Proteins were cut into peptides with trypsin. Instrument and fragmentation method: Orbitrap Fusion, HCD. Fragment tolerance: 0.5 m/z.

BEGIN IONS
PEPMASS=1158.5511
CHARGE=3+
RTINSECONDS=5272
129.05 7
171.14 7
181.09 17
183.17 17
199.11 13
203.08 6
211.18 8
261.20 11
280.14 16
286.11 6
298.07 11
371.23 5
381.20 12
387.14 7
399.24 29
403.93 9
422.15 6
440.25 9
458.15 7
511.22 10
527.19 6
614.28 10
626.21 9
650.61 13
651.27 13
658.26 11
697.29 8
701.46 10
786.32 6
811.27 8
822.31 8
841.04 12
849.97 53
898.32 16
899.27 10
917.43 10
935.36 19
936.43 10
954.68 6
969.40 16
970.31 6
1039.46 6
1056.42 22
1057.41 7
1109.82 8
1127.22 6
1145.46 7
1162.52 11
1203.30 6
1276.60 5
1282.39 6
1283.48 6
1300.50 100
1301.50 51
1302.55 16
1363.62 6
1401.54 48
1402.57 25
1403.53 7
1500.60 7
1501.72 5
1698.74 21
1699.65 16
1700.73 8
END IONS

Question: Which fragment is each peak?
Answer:
ion	m/z
y2 +NK	261.20
y4 +SY	511.22
y5 +D	626.21
y6 +A	697.29
y7 +N	811.27
y8 +S	898.32
y9 +A	969.40
y10 +S	1056.42
y12 +PF	1300.50
y12^2+	651.27
y13 +T	1401.54
y13^2+	701.46
y14 +V	1500.60
y16 +PT	1698.74
y16^2+	849.97
b2 +TT	203.08
b8	822.31
b9 +I	935.36
b11 +NL	1162.52
b12 +N	1276.60
b13 +S	1363.62
y1-H2O	129.05
y10-NH3	1039.46
y12-NH3	1283.48
y16-H2O^2+	841.04
b3-H2O	286.11
b4-H2O	387.14
b5-H2O	458.15
b9-H2O	917.43
b11-NH3	1145.46
b22-H2O^2+	1127.22
y8 iso1	899.27
b9 iso1	936.43
y9 iso1	970.31
y10 iso1	1057.41
y12 iso1	1301.50
y13 iso1	1402.57
y14 iso1	1501.72
y16 iso1	1699.65

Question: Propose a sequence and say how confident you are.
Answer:
* TTTTASMQINLNSSDPLPTVTPFSASNADSYNK: 99%